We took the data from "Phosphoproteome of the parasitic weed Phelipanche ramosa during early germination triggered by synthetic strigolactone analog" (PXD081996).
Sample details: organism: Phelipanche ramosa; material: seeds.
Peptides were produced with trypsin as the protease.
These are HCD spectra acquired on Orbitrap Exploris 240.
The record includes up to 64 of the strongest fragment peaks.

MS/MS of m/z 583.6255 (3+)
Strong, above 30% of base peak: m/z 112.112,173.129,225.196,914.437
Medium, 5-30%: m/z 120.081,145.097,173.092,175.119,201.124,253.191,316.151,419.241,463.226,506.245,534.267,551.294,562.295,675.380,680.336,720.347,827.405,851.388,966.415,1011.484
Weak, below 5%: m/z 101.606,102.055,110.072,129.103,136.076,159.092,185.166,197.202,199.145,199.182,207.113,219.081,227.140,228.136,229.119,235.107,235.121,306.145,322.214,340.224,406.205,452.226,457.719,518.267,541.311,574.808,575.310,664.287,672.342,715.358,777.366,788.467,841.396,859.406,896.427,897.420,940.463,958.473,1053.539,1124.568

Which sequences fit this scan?
TAFSFALPHIMGWDR (confidence 99%)

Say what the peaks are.
175.119 -> y1 | 664.287 -> y5 | 777.366 -> y6 | 914.437 -> y7 | 457.719 -> y7^2 | 1011.484 -> y8 | 506.245 -> y8^2 | 1124.568 -> y9 | 715.358 -> y12^2 | 173.092 -> b2 | 896.427 -> y7-H2O | 145.097 -> a2 | 306.145 -> internal-AFS | 419.241 -> internal-ALPH | 110.072 -> immonium H | 120.081 -> immonium F | 159.092 -> immonium W

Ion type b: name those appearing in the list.
b2.

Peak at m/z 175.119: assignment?
m/z 175.119 is identified as y1, representing the last residue (R), charge 1+.